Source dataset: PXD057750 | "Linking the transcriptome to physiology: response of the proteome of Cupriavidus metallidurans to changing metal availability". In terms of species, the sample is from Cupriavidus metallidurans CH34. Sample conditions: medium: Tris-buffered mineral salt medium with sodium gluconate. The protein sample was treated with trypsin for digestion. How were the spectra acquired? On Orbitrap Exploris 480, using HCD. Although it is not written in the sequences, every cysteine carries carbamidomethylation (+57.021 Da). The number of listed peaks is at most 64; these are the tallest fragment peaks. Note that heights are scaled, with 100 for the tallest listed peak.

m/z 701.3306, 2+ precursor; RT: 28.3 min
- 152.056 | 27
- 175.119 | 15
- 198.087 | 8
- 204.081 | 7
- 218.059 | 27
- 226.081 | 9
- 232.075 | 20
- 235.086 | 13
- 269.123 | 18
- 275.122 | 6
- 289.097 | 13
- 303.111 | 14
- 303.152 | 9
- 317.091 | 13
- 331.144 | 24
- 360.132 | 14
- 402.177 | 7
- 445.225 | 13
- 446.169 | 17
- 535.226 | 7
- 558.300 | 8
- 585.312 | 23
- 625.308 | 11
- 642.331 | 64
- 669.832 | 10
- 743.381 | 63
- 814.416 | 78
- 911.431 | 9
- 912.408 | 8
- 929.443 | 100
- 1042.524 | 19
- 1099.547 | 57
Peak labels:
m/z 175.119: y1 +R
m/z 585.312: y5
m/z 642.331: y6 +G
m/z 743.381: y7 +T
m/z 814.416: y8 +A
m/z 929.443: y9 +D
m/z 1042.524: y10 +L
m/z 1099.547: y11 +G
m/z 303.111: b3 +AAC
m/z 360.132: b4 +G
m/z 625.308: y6-NH3
m/z 911.431: y9-H2O
m/z 912.408: y9-NH3
m/z 204.081: internal-AC-CO
m/z 218.059: internal-CG
m/z 232.075: internal-AC
m/z 269.123: internal-GPN
m/z 289.097: internal-ACG
m/z 331.144: internal-CGL
m/z 446.169: internal-CGLD
Peptide: AACGLDATGPNQAR
Confidence in the match: firm
Modified residues: only the fixed ones; Elemental formula: C55H92N20O21S; Error: -0.0 ppm; Matched intensity: 82%; Backbone bonds with an ion: 8 of 13; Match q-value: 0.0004; From protein: 2,5-dioxovalerate dehydrogenase (aldH, Q1LQ58); Taxon: Cupriavidus metallidurans; Observed mass: 1400.647 Da